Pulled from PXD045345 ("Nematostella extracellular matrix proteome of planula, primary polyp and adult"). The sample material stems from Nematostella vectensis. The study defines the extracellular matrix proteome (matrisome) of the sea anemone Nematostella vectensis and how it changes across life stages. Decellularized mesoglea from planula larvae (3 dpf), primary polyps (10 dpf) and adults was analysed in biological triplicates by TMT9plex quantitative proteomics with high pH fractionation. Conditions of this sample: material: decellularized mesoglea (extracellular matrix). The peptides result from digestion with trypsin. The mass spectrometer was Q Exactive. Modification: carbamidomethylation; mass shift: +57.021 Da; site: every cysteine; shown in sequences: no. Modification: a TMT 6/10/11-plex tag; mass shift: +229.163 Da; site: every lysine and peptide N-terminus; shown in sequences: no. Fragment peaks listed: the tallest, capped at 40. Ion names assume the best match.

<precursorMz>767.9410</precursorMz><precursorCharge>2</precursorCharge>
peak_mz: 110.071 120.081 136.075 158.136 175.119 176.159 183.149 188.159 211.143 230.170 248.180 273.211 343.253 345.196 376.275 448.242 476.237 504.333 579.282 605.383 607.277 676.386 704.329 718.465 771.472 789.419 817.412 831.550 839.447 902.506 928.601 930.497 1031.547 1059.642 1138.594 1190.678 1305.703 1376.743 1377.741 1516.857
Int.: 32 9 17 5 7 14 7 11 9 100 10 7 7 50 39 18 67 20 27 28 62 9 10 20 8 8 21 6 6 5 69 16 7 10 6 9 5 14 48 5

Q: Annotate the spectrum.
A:
ion	m/z
y1	376.28
y2	504.33
y3	605.38
y4	718.47
y5	831.55
y6	928.60
y7	1059.64
y8	1190.68
b1	345.20
b2	476.24
b3	607.28
b4	704.33
b5	817.41
b6	930.50
b7	1031.55
a2	448.24
a3	579.28
a5	789.42
a6	902.51
int. PL-CO	183.15
int. PL	211.14
cleaved tag	230.17

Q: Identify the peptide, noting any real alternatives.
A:
1. DMMPLLTQK [99%]

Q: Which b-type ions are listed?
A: b1, b2, b3, b4, b5, b6 and b7.